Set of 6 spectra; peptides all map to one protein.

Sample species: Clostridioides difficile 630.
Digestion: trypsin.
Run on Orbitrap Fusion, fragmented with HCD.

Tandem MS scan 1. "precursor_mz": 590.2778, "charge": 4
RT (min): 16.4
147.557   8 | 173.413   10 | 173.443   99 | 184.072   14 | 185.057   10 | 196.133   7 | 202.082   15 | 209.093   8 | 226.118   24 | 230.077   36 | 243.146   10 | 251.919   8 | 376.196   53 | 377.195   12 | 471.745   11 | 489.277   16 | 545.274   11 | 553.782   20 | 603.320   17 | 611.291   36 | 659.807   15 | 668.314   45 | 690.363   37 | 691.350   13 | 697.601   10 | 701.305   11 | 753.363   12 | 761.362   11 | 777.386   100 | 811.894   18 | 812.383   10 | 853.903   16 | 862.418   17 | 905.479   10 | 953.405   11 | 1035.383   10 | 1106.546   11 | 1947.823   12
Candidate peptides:
* NDYNKTTSVNDSNKSSNISNR - secure, 99%
Ions assigned:
* 777.386 = y7
* 376.196 = y3
* 668.314 = y12^2+
* 690.363 = y6
* 230.077 = b2
* 611.291 = y11^2+
* 553.782 = y10^2+
* 811.894 = y15^2+
* 603.320 = y5
* 862.418 = y16^2+
* 489.277 = y4
* 853.903 = y16-NH3^2+
* 659.807 = y12-NH3^2+
* 202.082 = a2
* 1106.546 = y10
* 545.274 = y10-NH3^2+
* 761.362 = y14^2+
* 905.479 = y8
* 243.146 = int. NK

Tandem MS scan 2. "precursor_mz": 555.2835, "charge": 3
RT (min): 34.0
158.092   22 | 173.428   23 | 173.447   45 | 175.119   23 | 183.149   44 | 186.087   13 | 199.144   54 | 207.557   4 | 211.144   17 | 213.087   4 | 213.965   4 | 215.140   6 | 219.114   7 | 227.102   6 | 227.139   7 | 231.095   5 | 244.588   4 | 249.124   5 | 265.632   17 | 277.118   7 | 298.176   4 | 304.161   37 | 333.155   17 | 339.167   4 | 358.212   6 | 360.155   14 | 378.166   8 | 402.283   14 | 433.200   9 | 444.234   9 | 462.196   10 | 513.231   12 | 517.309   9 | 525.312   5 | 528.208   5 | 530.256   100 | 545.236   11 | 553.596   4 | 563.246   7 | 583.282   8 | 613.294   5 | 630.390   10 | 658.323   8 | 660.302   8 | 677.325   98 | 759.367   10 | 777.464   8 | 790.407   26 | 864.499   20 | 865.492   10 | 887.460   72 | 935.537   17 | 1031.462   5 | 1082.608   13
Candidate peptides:
* NAFETLTPIFPEER - secure, 99%
Ions assigned:
* 530.256 = y4
* 677.325 = y5
* 887.460 = y7
* 183.149 = int. PI-CO
* 304.161 = y2
* 790.407 = y6
* 175.119 = y1
* 158.092 = a2
* 333.155 = b3
* 265.632 = y4^2+
* 211.144 = int. PI
* 360.155 = int. FET-H2O
* 186.087 = b2
* 513.231 = y4-NH3
* 545.236 = b5-H2O
* 462.196 = b4
* 759.367 = b7-H2O
* 433.200 = y3
* 444.234 = y7^2+
* 660.302 = y5-NH3
* 378.166 = int. FET
* 658.323 = b6-H2O
* 219.114 = int. AF
* 563.246 = b5
* 277.118 = int. FE
* 227.102 = int. PE
* 358.212 = int. PIF
* 215.140 = int. TL
* 231.095 = int. ET
* 249.124 = int. FE-CO
* 339.167 = y5^2+
* 213.087 = int. ET-H2O

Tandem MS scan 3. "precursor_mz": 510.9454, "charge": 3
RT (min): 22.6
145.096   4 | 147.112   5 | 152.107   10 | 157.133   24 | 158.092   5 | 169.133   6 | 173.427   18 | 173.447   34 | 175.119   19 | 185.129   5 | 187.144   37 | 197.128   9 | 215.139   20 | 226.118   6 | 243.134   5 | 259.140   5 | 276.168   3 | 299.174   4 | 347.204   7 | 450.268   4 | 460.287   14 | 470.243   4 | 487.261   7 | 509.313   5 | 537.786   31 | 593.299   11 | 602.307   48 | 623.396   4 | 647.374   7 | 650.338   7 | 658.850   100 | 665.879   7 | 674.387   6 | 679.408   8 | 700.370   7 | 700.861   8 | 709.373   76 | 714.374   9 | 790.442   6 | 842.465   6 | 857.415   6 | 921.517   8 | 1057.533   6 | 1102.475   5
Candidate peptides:
* LTLETNRNEIATR - secure, 99%
Ions assigned:
* 658.850 = y11^2+
* 709.373 = y12^2+
* 602.307 = y10^2+
* 187.144 = a2
* 537.786 = y9^2+
* 157.133 = int. IA-CO
* 215.139 = b2
* 175.119 = y1
* 460.287 = y4
* 593.299 = y10-H2O^2+
* 197.128 = b2-H2O
* 700.861 = y12-NH3^2+
* 487.261 = y8^2+
* 347.204 = y3
* 650.338 = y11-NH3^2+
* 700.370 = y12-H2O^2+
* 1057.533 = y9-NH3
* 158.092 = y1-NH3
* 185.129 = int. IA
* 259.140 = y2-NH3
* 243.134 = int. LE
* 276.168 = y2

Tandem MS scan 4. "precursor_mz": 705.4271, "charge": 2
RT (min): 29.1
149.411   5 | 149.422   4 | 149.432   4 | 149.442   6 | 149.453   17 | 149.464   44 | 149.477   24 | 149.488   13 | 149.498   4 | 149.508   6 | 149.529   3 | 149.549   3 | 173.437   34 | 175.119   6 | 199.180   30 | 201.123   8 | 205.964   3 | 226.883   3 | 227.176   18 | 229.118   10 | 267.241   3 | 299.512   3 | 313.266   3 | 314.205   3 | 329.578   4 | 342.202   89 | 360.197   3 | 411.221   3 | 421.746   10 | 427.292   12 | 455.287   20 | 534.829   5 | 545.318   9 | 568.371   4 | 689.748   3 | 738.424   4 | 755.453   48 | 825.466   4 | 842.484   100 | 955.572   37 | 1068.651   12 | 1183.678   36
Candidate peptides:
* IIDLISPIGKGQR - secure, 99%
Ions assigned:
* 842.484 = y8
* 342.202 = b3
* 755.453 = y7
* 955.572 = y9
* 1183.678 = y11
* 199.180 = a2
* 455.287 = b4
* 227.176 = b2
* 427.292 = a4
* 1068.651 = y10
* 421.746 = y8^2+
* 229.118 = int. ID
* 545.318 = y5
* 201.123 = int. IS
* 175.119 = y1
* 534.829 = y10^2+
* 568.371 = b5
* 825.466 = y8-NH3
* 738.424 = y7-NH3
* 360.197 = y3
* 314.205 = a3

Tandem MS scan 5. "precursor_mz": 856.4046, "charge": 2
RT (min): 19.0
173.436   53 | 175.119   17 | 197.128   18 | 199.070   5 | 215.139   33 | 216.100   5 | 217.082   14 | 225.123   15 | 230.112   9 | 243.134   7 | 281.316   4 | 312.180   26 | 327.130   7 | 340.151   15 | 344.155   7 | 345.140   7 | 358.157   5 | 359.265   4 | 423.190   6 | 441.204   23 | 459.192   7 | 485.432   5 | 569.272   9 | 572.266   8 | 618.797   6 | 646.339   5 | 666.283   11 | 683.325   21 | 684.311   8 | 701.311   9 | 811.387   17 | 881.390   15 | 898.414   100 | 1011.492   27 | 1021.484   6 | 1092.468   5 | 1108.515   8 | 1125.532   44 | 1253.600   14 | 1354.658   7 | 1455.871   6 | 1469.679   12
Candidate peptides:
* EIDTQNISQNQEHR - secure, 99%
Ions assigned:
* 898.414 = y7
* 1125.532 = y9
* 215.139 = a2
* 1011.492 = y8
* 312.180 = y2
* 441.204 = b4-H2O
* 683.325 = y5
* 175.119 = y1
* 811.387 = y6
* 225.123 = b2-H2O
* 340.151 = b3-H2O
* 881.390 = y7-NH3
* 217.082 = int. DT
* 1253.600 = y10
* 1469.679 = y12
* 666.283 = y5-NH3
* 569.272 = y4
* 230.112 = int. TQ
* 701.311 = b6
* 1108.515 = y9-NH3
* 327.130 = int. DTQ-H2O
* 243.134 = b2
* 344.155 = int. TQN
* 1354.658 = y11
* 345.140 = int. DTQ
* 618.797 = y10-NH3^2+
* 199.070 = int. DT-H2O
* 358.157 = b3
* 216.100 = int. SQ

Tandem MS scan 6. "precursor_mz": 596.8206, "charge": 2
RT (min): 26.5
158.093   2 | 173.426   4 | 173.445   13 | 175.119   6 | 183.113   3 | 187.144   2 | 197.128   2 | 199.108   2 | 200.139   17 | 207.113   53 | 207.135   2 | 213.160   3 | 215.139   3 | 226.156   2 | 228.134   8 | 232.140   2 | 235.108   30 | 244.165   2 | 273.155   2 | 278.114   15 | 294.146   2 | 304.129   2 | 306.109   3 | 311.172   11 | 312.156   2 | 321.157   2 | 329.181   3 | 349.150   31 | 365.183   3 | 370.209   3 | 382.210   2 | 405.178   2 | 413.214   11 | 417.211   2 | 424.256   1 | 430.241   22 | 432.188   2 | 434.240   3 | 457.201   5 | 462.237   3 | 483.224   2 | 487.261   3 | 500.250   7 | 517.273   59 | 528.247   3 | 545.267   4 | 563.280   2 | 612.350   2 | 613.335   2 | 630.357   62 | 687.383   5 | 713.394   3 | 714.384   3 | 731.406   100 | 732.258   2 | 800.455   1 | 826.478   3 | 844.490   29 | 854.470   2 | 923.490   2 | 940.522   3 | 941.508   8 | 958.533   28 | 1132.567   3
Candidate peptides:
* AYNLTISPTGR - secure, 99%
Ions assigned:
* 731.406 = y7
* 630.357 = y6
* 517.273 = y5
* 207.113 = a2
* 349.150 = b3
* 235.108 = b2
* 844.490 = y8
* 958.533 = y9
* 430.241 = y4
* 200.139 = int. NL-CO
* 278.114 = int. YN
* 413.214 = y4-NH3
* 311.172 = int. NLT-H2O
* 941.508 = y9-NH3
* 228.134 = int. NL
* 500.250 = y5-NH3
* 175.119 = y1
* 545.267 = b5-H2O
* 329.181 = int. NLT
* 826.478 = y8-H2O
* 714.384 = y7-NH3
* 940.522 = y9-H2O
* 462.237 = b4
* 713.394 = y7-H2O
* 434.240 = a4
* 215.139 = int. LT
* 321.157 = a3
* 187.144 = int. LT-CO
* 563.280 = b5
* 613.335 = y6-NH3
* 612.350 = y6-H2O
* 199.108 = int. PT
* 232.140 = y2
* 158.093 = y1-NH3
* 197.128 = int. LT-H2O

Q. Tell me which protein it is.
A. Transcription termination factor Rho (rho, Q180Y6).

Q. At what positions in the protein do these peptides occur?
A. EIDTQNISQNQEHR (97-110), NDYNKTTSVNDSNKSSNISNR (114-134), NAFETLTPIFPEER (244-257), LTLETNRNEIATR (258-270), IIDLISPIGKGQR (271-283), AYNLTISPTGR (383-393).

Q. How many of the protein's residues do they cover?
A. 16%, that is 86 of 529 residues.